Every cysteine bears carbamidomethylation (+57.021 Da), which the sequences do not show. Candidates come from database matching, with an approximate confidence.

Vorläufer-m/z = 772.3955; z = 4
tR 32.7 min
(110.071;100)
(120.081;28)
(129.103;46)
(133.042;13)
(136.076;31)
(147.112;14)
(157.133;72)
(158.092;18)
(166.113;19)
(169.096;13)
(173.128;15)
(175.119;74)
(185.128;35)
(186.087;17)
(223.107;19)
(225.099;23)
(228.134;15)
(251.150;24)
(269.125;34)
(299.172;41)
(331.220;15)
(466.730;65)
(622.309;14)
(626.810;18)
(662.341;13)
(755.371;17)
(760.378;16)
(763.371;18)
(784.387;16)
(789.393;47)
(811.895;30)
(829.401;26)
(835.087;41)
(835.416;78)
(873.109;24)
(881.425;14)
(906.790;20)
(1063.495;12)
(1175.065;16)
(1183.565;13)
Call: ALNATLHSNLLCRPGPGLGPDNQTEERR
Confidence: 90%
Alternative assignments: n/a
Modified residues: only the fixed ones | Share of listed intensity explained: 67% | Order not shown by the fragments: A1-L2, A4-L6, N9-R13, G15-D21, N22-E26
What each peak is: 110.071 is imm H | 835.416 is y22+++ isotope | 175.119 is y1 | 157.133 is a2 | 466.730 is y7++ | 789.393 is y21+++ | 835.087 is y22+++ | 299.172 is b3 | 185.128 is b2 | 811.895 is y15++ | 251.150 is int(LH) | 225.099 is int(HS) | 166.113 is y2++ | 158.092 is y1-NH3 | 763.371 is y14++ | 186.087 is int(NA) | 760.378 is y20+++ | 1175.065 is y21-NH3++ | 331.220 is y2 | 228.134 is int(LN) | 133.042 is imm C(cam)

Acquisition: Recorded for this sample: run type: standard. Ions fragmented via HCD. Source: synthetic peptides.